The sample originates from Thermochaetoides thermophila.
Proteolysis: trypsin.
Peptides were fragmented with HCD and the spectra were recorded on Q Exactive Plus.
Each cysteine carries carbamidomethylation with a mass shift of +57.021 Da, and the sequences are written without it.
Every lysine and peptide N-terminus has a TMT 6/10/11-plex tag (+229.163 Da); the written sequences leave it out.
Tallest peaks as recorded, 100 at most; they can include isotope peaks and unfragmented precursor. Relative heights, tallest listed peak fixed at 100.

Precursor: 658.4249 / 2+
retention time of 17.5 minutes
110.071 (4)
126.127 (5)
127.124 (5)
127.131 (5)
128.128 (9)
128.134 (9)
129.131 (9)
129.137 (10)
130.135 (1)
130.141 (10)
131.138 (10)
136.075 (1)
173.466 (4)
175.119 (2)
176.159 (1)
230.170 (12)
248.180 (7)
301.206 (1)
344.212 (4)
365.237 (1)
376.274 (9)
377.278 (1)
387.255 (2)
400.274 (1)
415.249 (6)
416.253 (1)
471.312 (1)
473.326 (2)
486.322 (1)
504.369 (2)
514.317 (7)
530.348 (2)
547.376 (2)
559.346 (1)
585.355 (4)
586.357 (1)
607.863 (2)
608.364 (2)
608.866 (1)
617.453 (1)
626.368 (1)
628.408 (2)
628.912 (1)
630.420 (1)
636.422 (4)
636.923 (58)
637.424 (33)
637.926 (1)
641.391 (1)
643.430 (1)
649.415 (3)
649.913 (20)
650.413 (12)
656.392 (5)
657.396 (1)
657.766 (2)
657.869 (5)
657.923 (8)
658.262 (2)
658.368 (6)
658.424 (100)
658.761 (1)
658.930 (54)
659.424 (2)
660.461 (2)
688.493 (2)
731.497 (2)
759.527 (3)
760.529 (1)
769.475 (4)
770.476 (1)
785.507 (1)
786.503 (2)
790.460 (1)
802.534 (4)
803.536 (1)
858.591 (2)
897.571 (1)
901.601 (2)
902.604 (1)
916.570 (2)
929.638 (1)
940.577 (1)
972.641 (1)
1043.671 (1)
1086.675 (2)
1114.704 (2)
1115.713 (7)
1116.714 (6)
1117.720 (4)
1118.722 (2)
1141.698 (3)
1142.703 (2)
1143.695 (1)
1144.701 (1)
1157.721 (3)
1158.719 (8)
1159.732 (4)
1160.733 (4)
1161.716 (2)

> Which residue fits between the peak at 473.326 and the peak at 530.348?
The step is 57.022; glycine (G) has residue mass 57.021 and matches it.

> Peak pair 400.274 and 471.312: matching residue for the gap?
A gap of 71.038 fits alanine (A), residue mass 71.037.

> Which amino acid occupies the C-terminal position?
Lysine (K)

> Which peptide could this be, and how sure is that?
1. AVATTLGPK | 0.90

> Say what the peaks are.
376.274 is y1 +K; 473.326 is y2 +P; 530.348 is y3 +G; 643.430 is y4 +L; 916.570 is y7 +ATT; 301.206 is b1 +A; 400.274 is b2 +V; 471.312 is b3 +A; 940.577 is b8; 649.415 is p-18^2+; 649.913 is p-17^2+; 230.170 is whole tag; 126.127 is reporter; 127.124 is reporter; 127.131 is reporter; 128.128 is reporter; 128.134 is reporter; 129.131 is reporter; 129.137 is reporter; 130.135 is reporter; 130.141 is reporter; 131.138 is reporter; 377.278 is y1 isotope; 650.413 is p-17^2+ isotope

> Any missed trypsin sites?
None present.

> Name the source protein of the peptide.
Mitochondrial heat shock protein 60-like protein (CTHT_0006080, G0RYB3, Chaetomium thermophilum), residues 52 to 60.